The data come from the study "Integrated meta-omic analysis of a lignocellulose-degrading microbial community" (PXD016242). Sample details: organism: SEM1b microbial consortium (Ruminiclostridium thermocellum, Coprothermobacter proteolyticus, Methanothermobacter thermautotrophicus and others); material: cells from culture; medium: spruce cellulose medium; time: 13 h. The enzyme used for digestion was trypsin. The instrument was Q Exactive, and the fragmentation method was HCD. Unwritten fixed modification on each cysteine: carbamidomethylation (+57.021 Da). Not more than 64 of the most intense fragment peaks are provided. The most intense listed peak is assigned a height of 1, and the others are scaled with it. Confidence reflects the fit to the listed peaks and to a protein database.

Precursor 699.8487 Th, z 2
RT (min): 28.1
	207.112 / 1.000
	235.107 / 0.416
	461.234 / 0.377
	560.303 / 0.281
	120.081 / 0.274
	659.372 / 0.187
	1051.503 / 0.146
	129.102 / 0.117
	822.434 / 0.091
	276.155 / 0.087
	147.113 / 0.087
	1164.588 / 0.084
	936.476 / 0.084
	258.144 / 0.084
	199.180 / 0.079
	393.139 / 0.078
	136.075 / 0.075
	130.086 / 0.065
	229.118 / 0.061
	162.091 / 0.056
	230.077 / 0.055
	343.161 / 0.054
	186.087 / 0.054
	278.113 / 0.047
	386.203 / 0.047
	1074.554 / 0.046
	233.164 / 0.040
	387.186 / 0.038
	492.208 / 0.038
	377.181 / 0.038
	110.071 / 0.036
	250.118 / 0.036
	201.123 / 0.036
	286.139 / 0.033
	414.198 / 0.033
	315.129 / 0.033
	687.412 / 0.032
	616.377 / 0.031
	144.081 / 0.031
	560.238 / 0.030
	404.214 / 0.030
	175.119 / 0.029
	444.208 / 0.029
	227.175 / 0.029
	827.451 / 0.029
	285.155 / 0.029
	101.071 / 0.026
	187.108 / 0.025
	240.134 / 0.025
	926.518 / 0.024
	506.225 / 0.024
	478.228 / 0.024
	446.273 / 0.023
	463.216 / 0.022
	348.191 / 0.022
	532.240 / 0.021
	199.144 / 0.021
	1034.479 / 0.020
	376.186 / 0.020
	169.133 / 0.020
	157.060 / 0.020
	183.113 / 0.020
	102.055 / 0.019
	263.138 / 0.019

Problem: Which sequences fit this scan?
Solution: SFLDNYVVGQEK 99%

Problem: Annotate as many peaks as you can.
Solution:
207.112  a2+
235.107  b2+
461.234  y4+
560.303  y5+
120.081  F immonium
659.372  y6+
1051.503  y9+
129.102  y1-H2O+
822.434  y7+
276.155  y2+
147.113  y1+
1164.588  y10+
936.476  y8+
258.144  y2-H2O+
393.139  internal DNY
136.075  Y immonium
130.086  y1-NH3+
229.118  internal LD
230.077  internal DN
343.161  internal LDN
186.087  internal GQ
278.113  internal NY
386.203  y3-H2O+
387.186  y3-NH3+
492.208  internal DNYV
377.181  internal NYV
250.118  internal NY-CO
201.123  internal LD-CO
414.198  internal VGQE
315.129  internal GQE
560.238  b5-NH3+
404.214  y3+
444.208  y4-NH3+
285.155  internal VGQ
101.071  Q immonium
506.225  internal LDNY
463.216  b4+
348.191  b3+
199.144  internal VV
1034.479  y9-NH3+
376.186  internal FLD
102.055  E immonium
263.138  internal YV

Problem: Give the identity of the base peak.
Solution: At m/z 207.112: a2+, corresponding to the first 2 residues (SF), charge 1+, minus CO.

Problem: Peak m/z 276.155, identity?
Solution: m/z 276.155 corresponds to y2+, i.e. the last 2 residues (EK), charge 1+.

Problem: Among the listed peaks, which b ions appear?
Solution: b2, b3 and b4.